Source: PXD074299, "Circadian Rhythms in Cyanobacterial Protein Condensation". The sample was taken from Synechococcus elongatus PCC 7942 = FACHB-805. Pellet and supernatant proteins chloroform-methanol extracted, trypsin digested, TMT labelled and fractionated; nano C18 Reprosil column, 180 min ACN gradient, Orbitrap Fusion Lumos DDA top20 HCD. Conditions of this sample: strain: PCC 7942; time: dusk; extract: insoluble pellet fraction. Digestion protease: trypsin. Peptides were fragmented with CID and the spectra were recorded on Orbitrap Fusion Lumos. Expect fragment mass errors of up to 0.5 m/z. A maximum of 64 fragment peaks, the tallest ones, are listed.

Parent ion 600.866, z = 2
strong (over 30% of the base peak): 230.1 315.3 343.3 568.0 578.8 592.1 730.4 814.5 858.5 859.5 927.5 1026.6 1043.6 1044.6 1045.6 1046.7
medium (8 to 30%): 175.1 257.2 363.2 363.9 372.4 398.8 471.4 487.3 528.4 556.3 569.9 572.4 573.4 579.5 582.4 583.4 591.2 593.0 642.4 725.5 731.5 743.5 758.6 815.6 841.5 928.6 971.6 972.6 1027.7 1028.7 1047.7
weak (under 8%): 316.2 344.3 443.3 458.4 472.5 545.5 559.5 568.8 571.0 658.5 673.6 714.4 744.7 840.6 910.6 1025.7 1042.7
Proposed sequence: [TMT6plex]-LQGNTAIVR
ID confidence: almost certain
Other contenders: -
Modifications: a TMT 6/10/11-plex tag on the N-terminus
Molecular formula: C49[13C]4H94N15[15N]O15
Share of listed intensity explained: 57%
Bonds covered: 8 of 8
Source protein: UDP-N-acetylglucosamine 1-carboxyvinyltransferase (murA, Q31QC2)
Residues: 323-331
Observed mass: 1199.717 Da
Fragment assignments: 858.5 y8, 592.1 precursor-H2O++, 927.5 b7, 1026.6 b8, 814.5 b6, 730.4 y7, 343.3 b1, 230.1 y4++, 859.5 y8 13C, 315.3 a1, 471.4 b2, 928.6 b7 13C, 1027.7 b8 13C, 815.6 b6 13C, 257.2 y2-NH3, 731.5 y7 13C, 743.5 b5, 175.1 y1, 528.4 b3, 642.4 b4, 725.5 b5-H2O, 458.4 y4, 840.6 y8-H2O, 443.3 a2, 472.5 b2 13C, 559.5 y5, 910.6 b7-NH3